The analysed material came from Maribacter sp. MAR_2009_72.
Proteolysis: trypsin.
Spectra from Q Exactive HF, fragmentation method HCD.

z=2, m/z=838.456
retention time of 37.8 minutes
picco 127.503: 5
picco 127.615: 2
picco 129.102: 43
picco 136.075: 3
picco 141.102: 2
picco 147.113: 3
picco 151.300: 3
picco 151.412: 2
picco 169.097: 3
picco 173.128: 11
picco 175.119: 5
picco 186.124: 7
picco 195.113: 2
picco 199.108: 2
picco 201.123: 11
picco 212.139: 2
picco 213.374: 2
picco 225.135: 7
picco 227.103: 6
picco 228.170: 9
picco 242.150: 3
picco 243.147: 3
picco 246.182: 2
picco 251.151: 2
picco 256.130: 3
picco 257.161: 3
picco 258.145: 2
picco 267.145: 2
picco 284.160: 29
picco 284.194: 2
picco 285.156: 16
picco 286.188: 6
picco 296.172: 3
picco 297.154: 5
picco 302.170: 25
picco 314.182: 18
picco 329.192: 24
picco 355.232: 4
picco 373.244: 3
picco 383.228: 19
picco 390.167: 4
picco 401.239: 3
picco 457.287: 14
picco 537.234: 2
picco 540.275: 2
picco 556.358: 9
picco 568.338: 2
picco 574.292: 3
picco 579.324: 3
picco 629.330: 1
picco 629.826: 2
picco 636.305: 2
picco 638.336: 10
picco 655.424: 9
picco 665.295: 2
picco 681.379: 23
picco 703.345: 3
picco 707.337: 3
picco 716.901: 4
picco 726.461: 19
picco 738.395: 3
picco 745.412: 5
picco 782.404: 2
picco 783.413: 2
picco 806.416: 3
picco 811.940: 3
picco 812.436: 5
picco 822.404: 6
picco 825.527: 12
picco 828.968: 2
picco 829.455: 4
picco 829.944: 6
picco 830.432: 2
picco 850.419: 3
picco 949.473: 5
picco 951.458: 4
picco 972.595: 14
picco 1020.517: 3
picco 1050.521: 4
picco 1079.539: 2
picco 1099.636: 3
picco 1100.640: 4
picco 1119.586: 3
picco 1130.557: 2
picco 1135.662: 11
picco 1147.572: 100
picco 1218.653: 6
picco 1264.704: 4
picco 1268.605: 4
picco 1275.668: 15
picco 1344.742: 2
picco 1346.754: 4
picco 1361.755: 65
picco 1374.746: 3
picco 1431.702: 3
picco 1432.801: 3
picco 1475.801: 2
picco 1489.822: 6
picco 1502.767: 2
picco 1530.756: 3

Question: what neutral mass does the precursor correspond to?
Take the m/z, subtract 1.00728, multiply what remains by 2, and you get 1674.897 Da.

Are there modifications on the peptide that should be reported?
Modifications to report: none.

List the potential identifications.
SLTVKPVENEYQLR (99%)

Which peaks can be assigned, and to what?
y1: 175.119
y4: 579.324
y6: 822.404
y7: 951.458
y8: 1050.521
y9: 1147.572
y9(2+): 574.292
y10: 1275.668
y10(2+): 638.336
y11: 1374.746
y12(2+): 738.395
b2: 201.123
b3: 302.170
b4: 401.239
y10-H2O(2+): 629.330
y10-NH3(2+): 629.826
b3-H2O: 284.160
b4-H2O: 383.228
a2: 173.128
a4: 373.244
parent-H2O(2+): 829.455
parent-NH3(2+): 829.944
imm Y: 136.075
Likely interfering peptide: GKGAPEYFVAVVKPGR (2+), giving b2 186.124, b3 243.147, b4 314.182, y3 329.192, y4 457.287, b6 540.275, y5 556.358, y6 655.424, b7 703.345, y7 726.461, y8 825.527, b9 949.473, y9 972.595, b10 1020.517, b11 1119.586, y10 1135.662, b12 1218.653, y11 1264.704, b13 1346.754, y12 1361.755, y13 1432.801, y14 1489.822